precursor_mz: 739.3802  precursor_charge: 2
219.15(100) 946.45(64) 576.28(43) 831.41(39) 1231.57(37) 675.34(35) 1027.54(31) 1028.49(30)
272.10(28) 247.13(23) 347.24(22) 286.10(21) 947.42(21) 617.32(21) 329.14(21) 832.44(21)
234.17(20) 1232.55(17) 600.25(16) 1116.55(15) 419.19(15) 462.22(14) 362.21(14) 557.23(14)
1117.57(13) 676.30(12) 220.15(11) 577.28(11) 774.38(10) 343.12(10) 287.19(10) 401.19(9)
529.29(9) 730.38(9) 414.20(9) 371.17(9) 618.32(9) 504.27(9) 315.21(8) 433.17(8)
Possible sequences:
1. FVDGIDGVVNDISK: almost certain
Modifications: none
Chemical formula: C65H104N16O23
Theoretical neutral mass: 1476.7460 Da
Error: -0.1 ppm
Cleavages seen: 11 of 13
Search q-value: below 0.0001
Protein match: Lipase, class 3 (Tery_1685, Q114W8)
Species: Trichodesmium erythraeum
Order taken from the database: F1-V2, S13-K14
Identified fragments:
219.15 a2
234.17 y2
247.13 b2
329.14 y3-H2O
347.24 y3
362.21 b3
401.19 b4-H2O
419.19 b4
462.22 y4
504.27 a5
576.28 y5
577.28 y5+i
675.34 y6
676.30 y6+i
730.38 parent-H2O^2
774.38 y7
831.41 y8
832.44 y8+i
946.45 y9
947.42 y9+i
1116.55 y11
1117.57 y11+i
1231.57 y12
1232.55 y12+i

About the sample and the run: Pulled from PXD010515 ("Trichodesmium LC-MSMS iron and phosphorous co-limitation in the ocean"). Sample source (organism): Trichodesmium erythraeum IMS101. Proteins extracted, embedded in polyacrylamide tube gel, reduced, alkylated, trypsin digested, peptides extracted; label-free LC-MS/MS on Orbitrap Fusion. Conditions of this sample: strain: IMS101. Digestion enzyme: trypsin. What were the spectra measured on? Orbitrap Fusion. Fragments were measured at unit resolution, so match them within 0.5 m/z.